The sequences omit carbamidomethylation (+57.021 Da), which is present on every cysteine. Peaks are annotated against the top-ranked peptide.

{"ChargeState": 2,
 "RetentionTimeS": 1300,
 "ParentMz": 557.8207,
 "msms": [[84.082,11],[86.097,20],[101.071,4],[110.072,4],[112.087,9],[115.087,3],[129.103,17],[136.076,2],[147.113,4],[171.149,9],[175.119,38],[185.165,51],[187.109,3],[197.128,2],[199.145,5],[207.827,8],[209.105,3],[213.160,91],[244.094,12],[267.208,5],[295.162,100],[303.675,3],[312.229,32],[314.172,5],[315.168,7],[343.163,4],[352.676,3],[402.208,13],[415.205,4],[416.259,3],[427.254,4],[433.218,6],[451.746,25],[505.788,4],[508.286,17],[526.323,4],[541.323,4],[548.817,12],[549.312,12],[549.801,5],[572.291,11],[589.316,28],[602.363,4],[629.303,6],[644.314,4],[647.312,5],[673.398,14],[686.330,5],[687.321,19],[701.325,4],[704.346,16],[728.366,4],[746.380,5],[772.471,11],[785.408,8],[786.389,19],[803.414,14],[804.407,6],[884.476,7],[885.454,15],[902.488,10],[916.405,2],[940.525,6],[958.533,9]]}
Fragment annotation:
175.119,y1 +R
589.316,y6
295.162,y6^2
704.346,y7 +D
352.676,y7^2
803.414,y8 +V
402.208,y8^2
902.488,y9 +V
451.746,y9^2
508.286,y10^2 +L
213.160,b2 +VL
312.229,b3 +V
526.323,b5 +VD
940.525,b10
572.291,y6-NH3
686.330,y7-H2O
687.321,y7-NH3
785.408,y8-H2O
786.389,y8-NH3
884.476,y9-H2O
885.454,y9-NH3
185.165,a2
548.817,parent-H2O^2
549.312,parent-NH3^2
171.149,int. VV-CO
199.145,int. VV
314.172,int. VVD
427.254,int. LVVD
86.097,Imm-L/I
112.087,Imm-R-NH3
Best hit: VLVVDGGGSRR
Est. probability: 99%
Other contenders: none
Modified residues: none; Elemental formula: C46H83N17O15; Matched intensity: 76%; Backbone bonds with an ion: 6 of 10; Residues whose order the peaks leave open: G6-R10

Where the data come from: This sample is of Burkholderia sp. H5.7(2011) origin. Sample conditions: strain: SRS-46; genome: SAMN08567954; material: cells; treatment: untreated (no uranium); dose: 0 µM uranium; time: 1 day; medium: 4 M medium with 0.04% yeast extract. Digest: trypsin. Acquisition was done on Q Exactive.